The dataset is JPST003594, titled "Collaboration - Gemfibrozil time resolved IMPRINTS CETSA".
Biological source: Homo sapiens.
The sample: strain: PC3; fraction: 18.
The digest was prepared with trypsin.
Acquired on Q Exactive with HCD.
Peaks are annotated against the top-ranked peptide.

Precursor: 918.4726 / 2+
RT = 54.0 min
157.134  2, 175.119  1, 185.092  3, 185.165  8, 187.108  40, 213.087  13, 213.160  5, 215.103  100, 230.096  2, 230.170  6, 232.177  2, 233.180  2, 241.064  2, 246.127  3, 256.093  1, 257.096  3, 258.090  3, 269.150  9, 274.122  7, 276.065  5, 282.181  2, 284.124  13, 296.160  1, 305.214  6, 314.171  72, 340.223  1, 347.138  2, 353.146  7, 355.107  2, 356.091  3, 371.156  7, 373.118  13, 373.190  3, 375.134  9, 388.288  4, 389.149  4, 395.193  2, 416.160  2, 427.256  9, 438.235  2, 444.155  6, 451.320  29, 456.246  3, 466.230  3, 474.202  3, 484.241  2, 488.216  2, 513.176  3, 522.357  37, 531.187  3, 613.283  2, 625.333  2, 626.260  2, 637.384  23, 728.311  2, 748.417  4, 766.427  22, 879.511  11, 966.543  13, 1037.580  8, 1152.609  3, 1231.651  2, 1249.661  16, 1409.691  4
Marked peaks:
451.320 y1 +K(tmtpro)
522.357 y2 +A
637.384 y3 +D
766.427 y4 +E
879.511 y5 +L
966.543 y6 +S
1037.580 y7 +A
1152.609 y8 +D
1249.661 y9 +P
625.333 y9++
1409.691 y10 +C(cam)
215.103 b2 +DV
314.171 b3 +V
427.256 b4 +I
748.417 y4-H2O
1231.651 y9-H2O
296.160 b3-H2O
187.108 a2
185.092 internal-PD-CO
185.165 internal-VI-CO
213.087 internal-PD
213.160 internal-VI
230.096 internal-C(cam)P-CO
246.127 internal-IC(cam)-CO
258.090 internal-C(cam)P
274.122 internal-IC(cam)
284.124 internal-PDA
371.156 internal-PDAS
373.118 internal-C(cam)PD
373.190 internal-VIC(cam)
444.155 internal-C(cam)PDA
484.241 internal-PDASL
613.283 internal-PDASLE
305.214 tag ion
Potential peptides:
1. DVVIC(cam)PDASLEDAK(tmtpro)	0.99
Elemental formula: C72[13C]7H131N17[15N]2O28S
Mass error: -0.0 ppm
Backbone bonds with an ion: 12 of 13
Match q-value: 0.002
Organism: Homo sapiens
Neutral mass: 1834.931 Da